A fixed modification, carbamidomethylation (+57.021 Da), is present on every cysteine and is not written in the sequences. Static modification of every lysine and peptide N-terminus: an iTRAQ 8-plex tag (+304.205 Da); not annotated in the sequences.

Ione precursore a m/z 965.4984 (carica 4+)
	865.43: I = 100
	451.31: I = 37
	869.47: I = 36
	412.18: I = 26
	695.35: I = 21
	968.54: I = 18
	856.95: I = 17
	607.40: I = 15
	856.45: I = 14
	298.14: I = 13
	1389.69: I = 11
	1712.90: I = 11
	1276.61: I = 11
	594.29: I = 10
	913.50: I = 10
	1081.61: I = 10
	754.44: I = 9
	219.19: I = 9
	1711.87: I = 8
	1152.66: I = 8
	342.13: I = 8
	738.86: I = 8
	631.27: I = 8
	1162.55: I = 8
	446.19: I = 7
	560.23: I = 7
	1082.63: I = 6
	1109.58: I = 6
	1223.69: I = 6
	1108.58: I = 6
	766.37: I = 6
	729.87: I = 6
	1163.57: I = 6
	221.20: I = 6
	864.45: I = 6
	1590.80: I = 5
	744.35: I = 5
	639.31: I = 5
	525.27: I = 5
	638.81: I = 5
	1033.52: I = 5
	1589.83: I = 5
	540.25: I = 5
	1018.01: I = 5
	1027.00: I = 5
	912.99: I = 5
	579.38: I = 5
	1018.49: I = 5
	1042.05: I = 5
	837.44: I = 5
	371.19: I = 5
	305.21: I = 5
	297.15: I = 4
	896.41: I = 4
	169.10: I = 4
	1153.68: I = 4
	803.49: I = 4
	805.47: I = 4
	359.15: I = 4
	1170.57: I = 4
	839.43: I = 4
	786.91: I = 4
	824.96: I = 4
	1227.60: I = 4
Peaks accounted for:
- b6, 865.43
- y1, 451.31
- y5, 869.47
- int. PAEN, 412.18
- y6, 968.54
- y13 2+ 13C, 856.95
- y3, 607.40
- y13 2+, 856.45
- int. PAE, 298.14
- b11, 1389.69
- b10, 1276.61
- y14 2+ 13C, 913.50
- y7, 1081.61
- y4, 754.44
- y13, 1711.87
- y8, 1152.66
- int. PED, 342.13
- int. PEDFAA, 631.27
- b9, 1162.55
- int. STQE, 446.19
- int. PEDFA, 560.23
- y9, 1223.69
- b5, 766.37
- int. PAENI, 525.27
- b8, 1033.52
- b13, 1589.83
- y14 2+, 912.99
- a6, 837.44
- int. QEL, 371.19
- int. PA, 169.10
- y5-CH4SO, 805.47
- int. TQE, 359.15
Candidates, best first:
  AM[Oxidation]DAGVPAENISLSTQELPEDFAALVDM[Oxidation]GVK - 99%
Mods: oxidation on M2 and oxidation on M28; Monoisotopic mass: 3857.9528 Da; Error: +3.0 ppm; Explained intensity: 70%; Backbone bonds with an ion: 17 of 30; From protein: Orn/DAP/Arg decarboxylase 2 N-terminal domain-containing protein (PTTT1_LOCUS40689, A0A8J9TAG8); Precursor neutral mass: 3857.964 Da; Order taken from the database: A1-G5, P7-A8, S12-L13, S14-E17, P19-F22, G29-V30

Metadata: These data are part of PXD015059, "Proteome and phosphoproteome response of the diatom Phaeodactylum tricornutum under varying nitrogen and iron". The sample was taken from Phaeodactylum tricornutum. Sample conditions: material: cells. Proteolytic enzyme: trypsin. For these measurements the instrument was LTQ Orbitrap Velos.